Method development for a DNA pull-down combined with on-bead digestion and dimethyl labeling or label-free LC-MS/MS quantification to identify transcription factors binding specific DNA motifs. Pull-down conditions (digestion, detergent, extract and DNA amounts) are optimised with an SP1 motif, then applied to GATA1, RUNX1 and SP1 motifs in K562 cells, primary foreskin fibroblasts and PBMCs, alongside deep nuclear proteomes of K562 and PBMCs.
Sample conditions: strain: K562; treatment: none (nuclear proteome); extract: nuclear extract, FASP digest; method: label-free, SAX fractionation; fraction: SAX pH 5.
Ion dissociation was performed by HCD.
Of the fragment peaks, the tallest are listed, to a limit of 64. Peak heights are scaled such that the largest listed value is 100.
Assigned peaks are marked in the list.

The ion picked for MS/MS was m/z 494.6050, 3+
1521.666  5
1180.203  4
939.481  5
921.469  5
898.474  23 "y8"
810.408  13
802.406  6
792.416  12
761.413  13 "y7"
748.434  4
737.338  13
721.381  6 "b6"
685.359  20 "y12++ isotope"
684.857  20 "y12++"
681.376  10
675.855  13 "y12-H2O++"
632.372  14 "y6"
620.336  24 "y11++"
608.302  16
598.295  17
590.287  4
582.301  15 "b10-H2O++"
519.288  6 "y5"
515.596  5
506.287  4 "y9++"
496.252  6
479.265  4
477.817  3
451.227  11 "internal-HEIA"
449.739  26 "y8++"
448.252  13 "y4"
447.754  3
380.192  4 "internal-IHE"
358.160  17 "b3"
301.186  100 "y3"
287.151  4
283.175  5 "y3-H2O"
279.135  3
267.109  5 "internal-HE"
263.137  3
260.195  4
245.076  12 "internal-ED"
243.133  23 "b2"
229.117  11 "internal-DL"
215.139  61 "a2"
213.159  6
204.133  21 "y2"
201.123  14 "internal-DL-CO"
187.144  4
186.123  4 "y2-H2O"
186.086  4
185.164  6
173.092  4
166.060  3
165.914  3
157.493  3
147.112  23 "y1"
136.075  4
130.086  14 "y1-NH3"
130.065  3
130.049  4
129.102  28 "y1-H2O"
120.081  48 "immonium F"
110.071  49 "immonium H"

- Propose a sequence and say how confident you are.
  LEDLIHEIAFPGK
Posterior probability: 0.99

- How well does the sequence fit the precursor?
  From the calculated m/z, 494.6048, an error of +0.4 ppm follows.